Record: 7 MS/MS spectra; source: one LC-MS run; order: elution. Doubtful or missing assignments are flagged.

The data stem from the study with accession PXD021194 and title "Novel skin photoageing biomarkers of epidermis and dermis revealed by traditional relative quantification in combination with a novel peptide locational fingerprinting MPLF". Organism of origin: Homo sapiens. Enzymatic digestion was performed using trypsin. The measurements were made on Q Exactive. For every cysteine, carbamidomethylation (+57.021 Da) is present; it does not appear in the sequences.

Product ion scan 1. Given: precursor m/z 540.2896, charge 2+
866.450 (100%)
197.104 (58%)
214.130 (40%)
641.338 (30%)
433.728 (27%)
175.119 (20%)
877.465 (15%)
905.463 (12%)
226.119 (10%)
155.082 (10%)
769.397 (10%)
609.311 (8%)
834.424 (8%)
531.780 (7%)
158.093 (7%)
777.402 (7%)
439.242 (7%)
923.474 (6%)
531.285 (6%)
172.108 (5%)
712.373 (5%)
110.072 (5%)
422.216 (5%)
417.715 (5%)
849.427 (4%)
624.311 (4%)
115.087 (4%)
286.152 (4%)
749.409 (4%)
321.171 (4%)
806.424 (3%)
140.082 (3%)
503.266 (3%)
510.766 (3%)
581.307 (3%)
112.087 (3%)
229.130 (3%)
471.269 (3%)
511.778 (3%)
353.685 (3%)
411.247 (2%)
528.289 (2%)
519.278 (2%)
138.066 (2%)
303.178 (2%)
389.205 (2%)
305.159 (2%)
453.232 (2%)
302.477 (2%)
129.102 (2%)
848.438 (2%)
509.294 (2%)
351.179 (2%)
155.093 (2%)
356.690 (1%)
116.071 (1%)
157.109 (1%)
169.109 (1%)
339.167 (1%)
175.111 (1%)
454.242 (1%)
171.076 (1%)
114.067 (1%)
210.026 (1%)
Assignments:
y1 +R: 175.12
y9: 866.45
y9 2+: 433.73
y10 +G: 923.47
b2 +RG: 214.13
b9: 848.44
b10 +G: 905.46
b10 2+: 453.23
y1-H2O: 157.11
y1-NH3: 158.09
y9-NH3: 849.43
b2-NH3: 197.10
a10: 877.47
parent-H2O 2+: 531.29
parent-NH3 2+: 531.78
PG internal: 155.08
R-NH3 immonium: 112.09
Top hit: RGSPAPANPGR
Certainty: 35%
Other candidates: RATERFSGR (confidence 5%)

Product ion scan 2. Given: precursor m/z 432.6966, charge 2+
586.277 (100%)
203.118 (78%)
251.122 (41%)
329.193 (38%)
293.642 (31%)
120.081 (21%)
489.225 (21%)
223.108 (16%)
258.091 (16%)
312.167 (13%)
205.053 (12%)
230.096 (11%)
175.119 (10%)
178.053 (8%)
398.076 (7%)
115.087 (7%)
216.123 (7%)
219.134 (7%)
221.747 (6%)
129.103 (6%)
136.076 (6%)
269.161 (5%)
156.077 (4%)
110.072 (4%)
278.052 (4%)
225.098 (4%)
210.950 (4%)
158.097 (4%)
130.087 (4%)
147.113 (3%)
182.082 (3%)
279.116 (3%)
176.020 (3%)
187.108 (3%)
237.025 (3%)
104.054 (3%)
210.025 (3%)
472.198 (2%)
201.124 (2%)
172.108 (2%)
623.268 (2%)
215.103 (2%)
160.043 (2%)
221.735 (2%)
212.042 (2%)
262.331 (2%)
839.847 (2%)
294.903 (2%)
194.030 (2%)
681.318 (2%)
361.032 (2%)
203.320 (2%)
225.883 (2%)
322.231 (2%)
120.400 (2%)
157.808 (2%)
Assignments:
y1 +R: 175.12
y4 +GCP: 489.23
y5 +P: 586.28
y5 2+: 293.64
b2 +MF: 279.12
y4-NH3: 472.20
a2: 251.12
CP-CO internal: 230.10
CP internal: 258.09
M immonium: 104.05
F immonium: 120.08
Top hit: MFPGCPR
Certainty: 80%

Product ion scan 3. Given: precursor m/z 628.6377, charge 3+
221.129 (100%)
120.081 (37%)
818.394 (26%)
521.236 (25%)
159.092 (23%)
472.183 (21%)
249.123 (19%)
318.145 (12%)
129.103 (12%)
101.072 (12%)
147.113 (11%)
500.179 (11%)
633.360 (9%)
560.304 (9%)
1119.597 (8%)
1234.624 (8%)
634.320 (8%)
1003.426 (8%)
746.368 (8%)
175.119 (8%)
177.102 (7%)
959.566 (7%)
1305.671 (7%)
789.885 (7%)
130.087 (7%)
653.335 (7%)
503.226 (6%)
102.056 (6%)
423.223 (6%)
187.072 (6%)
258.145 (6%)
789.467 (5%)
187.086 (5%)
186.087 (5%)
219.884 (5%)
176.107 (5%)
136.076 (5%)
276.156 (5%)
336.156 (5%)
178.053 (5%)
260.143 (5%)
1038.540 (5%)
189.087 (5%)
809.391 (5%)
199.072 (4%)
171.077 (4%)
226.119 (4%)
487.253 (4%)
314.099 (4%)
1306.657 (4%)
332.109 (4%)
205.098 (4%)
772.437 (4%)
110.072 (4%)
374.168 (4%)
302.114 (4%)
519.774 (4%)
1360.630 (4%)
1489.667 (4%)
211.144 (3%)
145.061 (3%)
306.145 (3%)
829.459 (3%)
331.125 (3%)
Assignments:
y1 +K: 147.11
y2 +E: 276.16
y3 +F: 423.22
y5 +PL: 633.36
y6 +R: 789.47
y8 +GL: 959.57
y9 +C: 1119.60
y9 2+: 560.30
y10 +D: 1234.62
y11 +A: 1305.67
y11 2+: 653.34
y13 2+ +GE: 746.37
y14 2+ +S: 789.89
y15 2+ +G: 818.39
b2 +TF: 249.12
b3 +G: 306.15
y1-H2O: 129.10
y1-NH3: 130.09
y2-H2O: 258.15
y4-NH3 2+: 260.14
y6-NH3: 772.44
y15-H2O 2+: 809.39
a2: 221.13
GS internal: 145.06
FG-CO internal: 177.10
GE internal: 187.07
FG internal: 205.10
PL internal: 211.14
GSGE internal: 331.13
PLFE internal: 487.25
E immonium: 102.06
F immonium: 120.08
Top hit: TFGSGEADCGLRPLFEK
Certainty: 99%
Modifications: only the fixed ones
Elemental formula: C82H126N22O27S
Protein's organism: Homo sapiens

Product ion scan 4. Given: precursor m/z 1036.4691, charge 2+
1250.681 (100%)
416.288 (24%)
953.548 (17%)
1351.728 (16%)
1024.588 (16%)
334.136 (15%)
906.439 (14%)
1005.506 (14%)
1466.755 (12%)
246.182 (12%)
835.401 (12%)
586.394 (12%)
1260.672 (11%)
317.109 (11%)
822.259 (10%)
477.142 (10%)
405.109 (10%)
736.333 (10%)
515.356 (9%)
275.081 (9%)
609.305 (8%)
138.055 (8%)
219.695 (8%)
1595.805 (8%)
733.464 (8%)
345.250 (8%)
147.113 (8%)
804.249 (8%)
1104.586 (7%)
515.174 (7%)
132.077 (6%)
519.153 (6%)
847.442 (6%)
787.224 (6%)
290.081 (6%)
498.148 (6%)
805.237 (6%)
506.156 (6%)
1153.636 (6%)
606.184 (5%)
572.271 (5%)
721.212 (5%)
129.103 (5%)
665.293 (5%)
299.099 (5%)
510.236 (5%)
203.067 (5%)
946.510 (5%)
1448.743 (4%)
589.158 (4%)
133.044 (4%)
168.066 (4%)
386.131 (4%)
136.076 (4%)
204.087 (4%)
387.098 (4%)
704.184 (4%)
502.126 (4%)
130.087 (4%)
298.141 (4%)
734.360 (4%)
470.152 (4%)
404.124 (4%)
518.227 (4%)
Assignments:
y1 +K: 147.11
y14: 1595.81
b2 +DS: 203.07
b4 +CN: 477.14
y1-H2O: 129.10
y1-NH3: 130.09
C(cam) immonium: 133.04
Top hit: DSCNTALVLCPFKDSGCK
Certainty: 50%
Other candidates: DSNCTALVLCPFKDSGCK (confidence 5%)
Probably co-isolated: VENQENVSNLVIEDTELK, charge 2, m/z 1037.02; its peaks: y6 734.36, y7 847.44, y8 946.51, y11 1260.67

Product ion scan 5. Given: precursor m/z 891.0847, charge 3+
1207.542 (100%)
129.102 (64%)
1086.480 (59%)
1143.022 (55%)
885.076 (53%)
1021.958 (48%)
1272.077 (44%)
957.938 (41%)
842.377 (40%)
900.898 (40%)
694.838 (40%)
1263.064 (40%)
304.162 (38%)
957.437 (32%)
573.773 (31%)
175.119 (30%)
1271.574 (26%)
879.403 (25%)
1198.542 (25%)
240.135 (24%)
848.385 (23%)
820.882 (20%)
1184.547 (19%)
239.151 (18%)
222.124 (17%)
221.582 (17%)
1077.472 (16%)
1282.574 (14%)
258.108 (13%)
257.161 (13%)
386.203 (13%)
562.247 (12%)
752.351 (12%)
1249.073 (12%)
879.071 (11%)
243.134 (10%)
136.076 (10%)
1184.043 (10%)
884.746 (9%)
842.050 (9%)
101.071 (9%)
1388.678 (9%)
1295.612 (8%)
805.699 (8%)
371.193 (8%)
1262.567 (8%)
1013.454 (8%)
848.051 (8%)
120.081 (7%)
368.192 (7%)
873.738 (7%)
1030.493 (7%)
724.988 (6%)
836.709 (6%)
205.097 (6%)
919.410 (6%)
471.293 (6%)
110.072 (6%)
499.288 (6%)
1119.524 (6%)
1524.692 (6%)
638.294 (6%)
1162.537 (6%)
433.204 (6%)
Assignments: nothing assigned
Top hit: unidentified

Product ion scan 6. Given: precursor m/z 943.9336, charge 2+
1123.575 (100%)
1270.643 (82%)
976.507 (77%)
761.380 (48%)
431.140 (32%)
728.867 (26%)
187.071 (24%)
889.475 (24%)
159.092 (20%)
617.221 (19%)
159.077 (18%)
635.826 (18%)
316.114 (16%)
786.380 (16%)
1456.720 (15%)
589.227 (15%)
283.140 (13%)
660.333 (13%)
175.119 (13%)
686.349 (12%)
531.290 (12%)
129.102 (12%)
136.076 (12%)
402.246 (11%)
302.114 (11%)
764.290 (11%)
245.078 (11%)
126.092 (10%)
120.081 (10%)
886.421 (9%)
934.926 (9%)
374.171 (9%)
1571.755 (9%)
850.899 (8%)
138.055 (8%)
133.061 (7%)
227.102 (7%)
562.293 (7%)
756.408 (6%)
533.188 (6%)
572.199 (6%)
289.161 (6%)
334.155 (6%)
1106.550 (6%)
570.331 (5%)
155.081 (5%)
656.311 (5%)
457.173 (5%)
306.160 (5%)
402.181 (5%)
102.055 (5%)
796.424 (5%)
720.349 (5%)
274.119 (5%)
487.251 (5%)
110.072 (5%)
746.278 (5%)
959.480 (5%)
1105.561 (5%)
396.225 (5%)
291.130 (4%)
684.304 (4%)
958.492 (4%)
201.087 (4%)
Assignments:
y1 +R: 175.12
y2 +N: 289.16
y3 +L: 402.25
y4 +E: 531.29
y5 +E: 660.33
y6 +T: 761.38
y7 +K: 889.48
y8 +S: 976.51
y9 +F: 1123.58
y9 2+: 562.29
y10 +F: 1270.64
y10 2+: 635.83
y11 +W: 1456.72
y11 2+: 728.87
y12 +D: 1571.76
y12 2+: 786.38
y13 2+ +E: 850.90
y14 2+ +A: 886.42
b2 +DA: 187.07
b3 +E: 316.11
b4 +D: 431.14
b5 +W: 617.22
b6 +F: 764.29
y8-H2O: 958.49
y8-NH3: 959.48
y9-H2O: 1105.56
y9-NH3: 1106.55
y11-NH3 2+: 720.35
b6-H2O: 746.28
a2: 159.08
a5: 589.23
parent-H2O 2+: 934.93
AE internal: 201.09
ED internal: 245.08
DW-CO internal: 274.12
DW internal: 302.11
WF-CO internal: 306.16
WF internal: 334.16
E immonium: 102.06
F immonium: 120.08
W immonium: 159.09
Top hit: DAEDWFFSKTEELNR
Certainty: 99%
Modifications: none
Elemental formula: C84H119N21O29
Protein's organism: Homo sapiens

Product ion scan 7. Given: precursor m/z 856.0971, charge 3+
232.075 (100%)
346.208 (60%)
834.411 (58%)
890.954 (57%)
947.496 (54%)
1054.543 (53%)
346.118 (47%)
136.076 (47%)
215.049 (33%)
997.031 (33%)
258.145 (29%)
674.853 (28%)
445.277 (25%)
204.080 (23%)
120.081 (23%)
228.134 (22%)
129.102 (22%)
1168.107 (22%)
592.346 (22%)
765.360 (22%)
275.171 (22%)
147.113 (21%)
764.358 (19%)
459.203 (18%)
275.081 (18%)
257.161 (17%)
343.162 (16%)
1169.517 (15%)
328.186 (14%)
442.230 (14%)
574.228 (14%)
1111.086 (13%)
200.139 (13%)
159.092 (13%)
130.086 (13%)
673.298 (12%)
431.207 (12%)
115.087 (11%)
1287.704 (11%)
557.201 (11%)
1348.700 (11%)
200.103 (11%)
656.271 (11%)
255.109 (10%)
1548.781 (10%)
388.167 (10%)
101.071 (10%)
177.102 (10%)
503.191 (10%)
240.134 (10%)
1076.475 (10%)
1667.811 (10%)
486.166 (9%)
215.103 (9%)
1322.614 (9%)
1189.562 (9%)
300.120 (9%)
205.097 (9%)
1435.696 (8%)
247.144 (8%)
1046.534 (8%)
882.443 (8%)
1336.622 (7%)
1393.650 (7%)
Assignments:
y1 +K: 147.11
y2 +Q: 275.17
y3 +A: 346.21
y4 +V: 445.28
y5 +F: 592.35
y12: 1348.70
y12 2+: 674.85
y15 +GFD: 1667.81
y15 2+: 834.41
y16 2+ +L: 890.95
y17 2+ +I: 947.50
y18 2+ +V: 997.03
y19 2+ +D: 1054.54
y20 2+ +L: 1111.09
y21 2+ +N: 1168.11
b2 +AC: 232.08
b3 +N: 346.12
b4 +L: 459.20
b5 +D: 574.23
b6 +V: 673.30
y1-H2O: 129.10
y1-NH3: 130.09
y2-H2O: 257.16
y2-NH3: 258.15
b5-NH3: 557.20
b6-NH3: 656.27
b8-NH3: 882.44
a2: 204.08
a4: 431.21
GF-CO internal: 177.10
AQ internal: 200.10
NL-CO internal: 200.14
GF internal: 205.10
DV internal: 215.10
NL internal: 228.13
VF internal: 247.14
CN internal: 275.08
LDV internal: 328.19
NLD internal: 343.16
CNL internal: 388.17
NLDV internal: 442.23
CNLD internal: 503.19
Q immonium: 101.07
F immonium: 120.08
Top hit: ACNLDVILGFDGSRDQNVFVAQK
Certainty: 99%
Modifications: only the fixed ones
Elemental formula: C111H176N32O36S
Protein's organism: Homo sapiens